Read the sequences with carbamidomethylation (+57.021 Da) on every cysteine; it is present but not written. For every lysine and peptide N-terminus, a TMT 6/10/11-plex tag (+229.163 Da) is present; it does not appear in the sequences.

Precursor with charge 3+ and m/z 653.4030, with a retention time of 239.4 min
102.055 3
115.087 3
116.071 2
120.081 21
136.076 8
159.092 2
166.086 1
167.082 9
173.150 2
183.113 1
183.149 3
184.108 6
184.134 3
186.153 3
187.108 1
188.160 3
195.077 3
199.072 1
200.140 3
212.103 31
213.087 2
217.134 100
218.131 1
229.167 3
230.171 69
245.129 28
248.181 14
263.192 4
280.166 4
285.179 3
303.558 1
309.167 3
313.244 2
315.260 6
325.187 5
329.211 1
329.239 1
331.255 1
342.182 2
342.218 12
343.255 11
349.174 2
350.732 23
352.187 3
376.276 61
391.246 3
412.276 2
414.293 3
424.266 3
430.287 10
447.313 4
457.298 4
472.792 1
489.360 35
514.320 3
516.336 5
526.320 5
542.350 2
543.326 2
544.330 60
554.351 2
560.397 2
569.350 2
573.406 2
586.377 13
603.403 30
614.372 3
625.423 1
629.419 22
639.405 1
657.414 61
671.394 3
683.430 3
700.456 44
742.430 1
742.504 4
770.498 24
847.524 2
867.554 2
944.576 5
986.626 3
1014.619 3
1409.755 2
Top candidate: LSNLLPFPFPNLK (near certain, 99%)
Precursor error: +3.3 ppm
Explained intensity: 84%
Assignments: 376.276 (y1+), 489.360 (y2+), 603.403 (y3+), 700.456 (y4+), 350.732 (y4++), 847.524 (y5+), 424.266 (y5++), 944.576 (y6+), 472.792 (y6++), 343.255 (b1+), 430.287 (b2+), 544.330 (b3+), 657.414 (b4+), 770.498 (b5+), 867.554 (b6+), 1014.619 (b7+), 586.377 (y3-NH3+), 683.430 (y4-NH3+), 342.218 (y4-NH3++), 412.276 (b2-H2O+), 526.320 (b3-H2O+), 639.405 (b4-H2O+), 315.260 (a1+), 516.336 (a3+), 629.419 (a4+), 742.504 (a5+), 986.626 (a7+), 184.108 (internal-PN-CO), 212.103 (internal-PN), 217.134 (internal-PF-CO), 245.129 (internal-PF), 325.187 (internal-PNL), 342.182 (internal-PFP), 120.081 (immonium F), 230.171 (cleaved tag)

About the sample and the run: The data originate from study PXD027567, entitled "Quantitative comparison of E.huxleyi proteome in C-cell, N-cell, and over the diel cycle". The sample material stems from Emiliania huxleyi. Proteins were proteolysed with trypsin. Tandem mass spectra were obtained on Q Exactive HF by means of HCD fragmentation.